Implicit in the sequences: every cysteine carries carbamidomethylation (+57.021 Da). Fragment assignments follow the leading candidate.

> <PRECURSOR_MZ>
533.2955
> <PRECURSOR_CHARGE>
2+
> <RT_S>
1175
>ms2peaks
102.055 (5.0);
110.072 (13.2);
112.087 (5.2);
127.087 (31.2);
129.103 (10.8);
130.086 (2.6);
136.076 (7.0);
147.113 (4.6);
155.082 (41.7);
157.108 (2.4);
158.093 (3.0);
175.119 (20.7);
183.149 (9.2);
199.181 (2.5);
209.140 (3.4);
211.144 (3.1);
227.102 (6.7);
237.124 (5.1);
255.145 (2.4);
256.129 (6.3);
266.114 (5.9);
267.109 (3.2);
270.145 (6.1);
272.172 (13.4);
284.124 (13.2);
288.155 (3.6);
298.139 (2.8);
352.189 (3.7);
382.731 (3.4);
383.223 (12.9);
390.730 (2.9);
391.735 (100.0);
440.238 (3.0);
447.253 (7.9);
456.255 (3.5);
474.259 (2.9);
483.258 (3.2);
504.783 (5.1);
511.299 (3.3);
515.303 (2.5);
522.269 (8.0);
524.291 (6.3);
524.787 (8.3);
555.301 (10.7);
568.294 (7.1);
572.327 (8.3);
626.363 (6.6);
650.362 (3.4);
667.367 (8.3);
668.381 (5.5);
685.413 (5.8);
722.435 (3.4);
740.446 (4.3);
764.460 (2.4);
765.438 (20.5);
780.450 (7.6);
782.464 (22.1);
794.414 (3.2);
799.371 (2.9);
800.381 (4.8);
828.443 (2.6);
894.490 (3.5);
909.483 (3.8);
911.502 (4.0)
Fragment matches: 175.119 y1 +R | 272.172 y2 +P | 515.303 y4 +SR | 572.327 y5 +G | 685.413 y6 +L | 782.464 y7 +P | 391.735 y7 2+ | 911.502 y8 +E | 456.255 y8 2+ | 504.783 y9 2+ +P | 155.082 b2 +GP | 284.124 b3 +E | 794.414 b8 | 157.108 y1-H2O | 158.093 y1-NH3 | 255.145 y2-NH3 | 555.301 y5-NH3 | 668.381 y6-NH3 | 764.460 y7-H2O | 765.438 y7-NH3 | 382.731 y7-H2O 2+ | 383.223 y7-NH3 2+ | 447.253 y8-H2O 2+ | 266.114 b3-H2O | 127.087 a2 | 256.129 a3 | 524.291 precursor-H2O 2+ | 183.149 int. PL-CO | 211.144 int. PL | 227.102 int. PE | 511.299 int. PLGSR | 102.055 immonium E | 112.087 immonium R-NH3
Peptide: GPEPLGSRPR
Confidence: very high
Theoretical neutral mass: 1064.5727 Da; Precursor error: +3.5 ppm; Intensity explained: 72%; Source protein: Transferrin receptor protein 2 (TFR2, Q9UP52); Protein's organism: Homo sapiens

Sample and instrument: The sample was taken from Homo sapiens. Recorded for this sample: method: Q Exactive, LC-MS/MS. enzyme=trypsin. Fragmentation used: HCD.